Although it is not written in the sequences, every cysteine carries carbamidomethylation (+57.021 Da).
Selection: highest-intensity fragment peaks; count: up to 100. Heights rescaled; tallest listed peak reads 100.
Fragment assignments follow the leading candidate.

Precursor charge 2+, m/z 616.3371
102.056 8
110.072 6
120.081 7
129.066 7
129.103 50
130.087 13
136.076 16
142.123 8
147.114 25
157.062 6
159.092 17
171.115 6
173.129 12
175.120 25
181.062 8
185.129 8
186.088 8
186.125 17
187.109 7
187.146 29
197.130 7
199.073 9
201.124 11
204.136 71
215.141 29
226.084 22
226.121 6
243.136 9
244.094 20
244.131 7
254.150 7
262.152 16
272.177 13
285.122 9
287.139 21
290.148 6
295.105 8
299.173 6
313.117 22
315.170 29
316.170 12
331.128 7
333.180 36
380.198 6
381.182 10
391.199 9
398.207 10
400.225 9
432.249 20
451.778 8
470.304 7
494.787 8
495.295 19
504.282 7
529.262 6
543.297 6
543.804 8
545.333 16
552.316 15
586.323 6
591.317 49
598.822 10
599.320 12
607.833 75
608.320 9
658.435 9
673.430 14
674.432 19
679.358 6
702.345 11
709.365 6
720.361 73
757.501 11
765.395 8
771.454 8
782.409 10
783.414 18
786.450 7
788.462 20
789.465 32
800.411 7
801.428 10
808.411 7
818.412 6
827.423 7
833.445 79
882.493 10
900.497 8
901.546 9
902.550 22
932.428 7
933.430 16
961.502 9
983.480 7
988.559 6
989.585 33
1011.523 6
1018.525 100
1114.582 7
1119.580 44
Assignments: 102.056 = a1 | 129.103 = y1-H2O | 130.087 = y1-NH3 | 147.114 = y1 | 186.125 = y2-H2O | 187.109 = y2-NH3 | 204.136 = y2 | 226.084 = b2-H2O | 244.094 = b2 | 313.117 = b3-H2O | 315.170 = y3-H2O | 331.128 = b3 | 333.180 = y3 | 432.249 = y4 | 470.304 = int(LDKL) | 494.787 = y9++ | 543.297 = y10-NH3++ | 545.333 = y5 | 673.430 = y6 | 782.409 = b7-H2O | 788.462 = y7 | 800.411 = b7 | 901.546 = y8
Peptide call: ENSLDKLVEGK - 99%
Mods: none; Chemical formula: C52H90N14O20; Theoretical neutral mass: 1230.6456 Da; Error: +11.4 ppm; Share of listed intensity explained: 27%; Observed mass: 1230.660 Da; Order taken from the database: E1-N2

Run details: The proteins had been digested by trypsin. Setup: Orbitrap Fusion Lumos, HCD.